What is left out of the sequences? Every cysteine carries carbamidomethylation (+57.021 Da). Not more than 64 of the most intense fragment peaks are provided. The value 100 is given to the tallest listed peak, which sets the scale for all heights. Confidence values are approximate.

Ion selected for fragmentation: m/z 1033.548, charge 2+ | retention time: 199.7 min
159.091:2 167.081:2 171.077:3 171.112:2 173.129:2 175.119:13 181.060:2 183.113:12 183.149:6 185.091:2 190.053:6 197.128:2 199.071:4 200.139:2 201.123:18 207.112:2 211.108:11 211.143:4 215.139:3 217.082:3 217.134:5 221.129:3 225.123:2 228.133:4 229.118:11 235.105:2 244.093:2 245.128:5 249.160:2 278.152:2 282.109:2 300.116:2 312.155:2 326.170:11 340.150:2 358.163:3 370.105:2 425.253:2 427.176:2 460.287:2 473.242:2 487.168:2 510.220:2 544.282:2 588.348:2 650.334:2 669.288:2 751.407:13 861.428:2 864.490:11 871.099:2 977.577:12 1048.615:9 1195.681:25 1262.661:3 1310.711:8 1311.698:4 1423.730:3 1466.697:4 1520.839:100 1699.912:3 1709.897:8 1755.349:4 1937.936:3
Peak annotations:
175.119,y1
183.149,int. PL-CO
197.128,int. TL-H2O
199.071,int. ES-H2O
201.123,a2
211.108,b2-H2O
211.143,int. PL
215.139,int. TL
217.082,int. ES
229.118,b2
326.170,int. PLD
340.150,b3-H2O
358.163,b3
460.287,y4
473.242,int. PLDF
588.348,y5
751.407,y6
864.490,y7
977.577,y8
1048.615,y9
1195.681,y10
1310.711,y11
1520.839,y13
Match: EVESTPLDFALLYQTLAR - near certain
Modifications: none
From protein: TBC1 domain family (G4VRQ0)
Location: 237-254
Species: Schistosoma mansoni
Precursor neutral mass: 2065.081 Da
Order not shown by the fragments: E1-V2, S4-T5, P6-L7, T15-A17

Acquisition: Origin (species): Schistosoma mansoni. The sample: material: male posterior third (back end); time: adult, 45 days after mouse infection; sex: male. Proteins were subjected to digestion with trypsin.